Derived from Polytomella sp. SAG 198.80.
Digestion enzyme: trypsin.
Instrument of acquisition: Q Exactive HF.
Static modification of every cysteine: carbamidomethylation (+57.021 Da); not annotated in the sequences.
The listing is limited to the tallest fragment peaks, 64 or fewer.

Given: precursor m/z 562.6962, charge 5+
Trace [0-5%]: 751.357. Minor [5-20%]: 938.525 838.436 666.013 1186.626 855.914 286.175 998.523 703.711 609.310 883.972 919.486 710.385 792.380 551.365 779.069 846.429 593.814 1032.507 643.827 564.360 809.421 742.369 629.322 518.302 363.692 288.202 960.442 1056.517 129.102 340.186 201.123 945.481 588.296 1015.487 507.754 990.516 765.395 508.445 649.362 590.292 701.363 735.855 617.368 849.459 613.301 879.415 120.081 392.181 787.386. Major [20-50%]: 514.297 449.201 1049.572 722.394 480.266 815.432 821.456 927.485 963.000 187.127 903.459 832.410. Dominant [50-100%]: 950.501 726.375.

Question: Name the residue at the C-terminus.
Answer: It is arginine (R).

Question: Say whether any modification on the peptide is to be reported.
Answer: No, none to report.

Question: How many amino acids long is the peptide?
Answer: 26 residues.

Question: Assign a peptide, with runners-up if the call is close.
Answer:
* VTIGSQDLAASHTITQHVEVIEPHAR (secure)

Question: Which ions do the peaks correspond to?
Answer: b(2) at 201.12; internal IEP at 340.19; y(4) at 480.27; y(10)^2 at 593.81; y(5) at 609.31; y(18)^3 at 666.01; y(19)^3 at 703.71; y(6) at 722.39; y(14)^2 at 815.43; y(7) at 821.46; y(15)^2 at 883.97; y(16)^2 at 927.49; y(8) at 950.50; y(17)^2 at 963.00; y(18)^2 at 998.52; y(9) at 1049.57; y(10) at 1186.63

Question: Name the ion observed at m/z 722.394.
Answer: Identity of m/z 722.394: y(6) - the last 6 residues (IEPHAR), charge 1+.